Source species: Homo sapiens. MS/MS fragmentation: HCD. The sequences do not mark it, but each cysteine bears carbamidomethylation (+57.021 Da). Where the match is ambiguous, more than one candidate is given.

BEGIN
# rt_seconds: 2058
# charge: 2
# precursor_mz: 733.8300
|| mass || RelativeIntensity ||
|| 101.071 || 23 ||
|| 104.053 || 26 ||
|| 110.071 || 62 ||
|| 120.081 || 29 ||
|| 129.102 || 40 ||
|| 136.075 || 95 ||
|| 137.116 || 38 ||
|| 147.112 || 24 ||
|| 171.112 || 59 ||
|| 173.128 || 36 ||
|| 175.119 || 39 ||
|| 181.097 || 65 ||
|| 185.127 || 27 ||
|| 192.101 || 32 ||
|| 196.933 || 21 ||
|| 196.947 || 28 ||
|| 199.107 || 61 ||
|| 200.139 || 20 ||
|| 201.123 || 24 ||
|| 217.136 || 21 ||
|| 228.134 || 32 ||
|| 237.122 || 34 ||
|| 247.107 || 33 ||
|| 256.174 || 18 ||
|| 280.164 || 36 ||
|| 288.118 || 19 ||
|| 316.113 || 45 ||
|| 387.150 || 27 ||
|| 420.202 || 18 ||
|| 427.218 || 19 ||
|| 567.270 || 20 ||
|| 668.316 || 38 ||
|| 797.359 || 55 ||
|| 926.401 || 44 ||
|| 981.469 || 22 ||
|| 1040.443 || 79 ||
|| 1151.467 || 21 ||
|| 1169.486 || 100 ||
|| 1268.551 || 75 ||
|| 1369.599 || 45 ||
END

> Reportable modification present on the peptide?
No.

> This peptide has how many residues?
A total of 12 residues.

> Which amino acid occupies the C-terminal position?
It is arginine (R).

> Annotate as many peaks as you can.
175.12 is y1 +R, 420.20 is y3 +MN, 567.27 is y4 +F, 668.32 is y5 +T, 797.36 is y6 +E, 926.40 is y7 +E, 1040.44 is y8 +N, 1169.49 is y9 +E, 1268.55 is y10 +V, 1369.60 is y11 +T, 199.11 is b2 +PT, 427.22 is b4 +VE, 1151.47 is y9-H2O, 181.10 is b2-H2O, 280.16 is b3-H2O, 171.11 is a2, 173.13 is int TV-CO, 201.12 is int TV, 104.05 is imm(M), 120.08 is imm(F)

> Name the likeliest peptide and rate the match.
PTVENEETFMNR, confident, 99%

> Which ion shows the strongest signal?
The peak at m/z 1169.486 belongs to y9, i.e. the last 9 residues (ENEETFMNR), charge 1+.

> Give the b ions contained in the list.
b2 and b4.

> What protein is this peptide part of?
Mortality factor 4-like protein 1 (MORF4L1, Q9UBU8), residues 181 to 192.

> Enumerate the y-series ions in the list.
y1, y3, y4, y5, y6, y7, y8, y9, y10 and y11.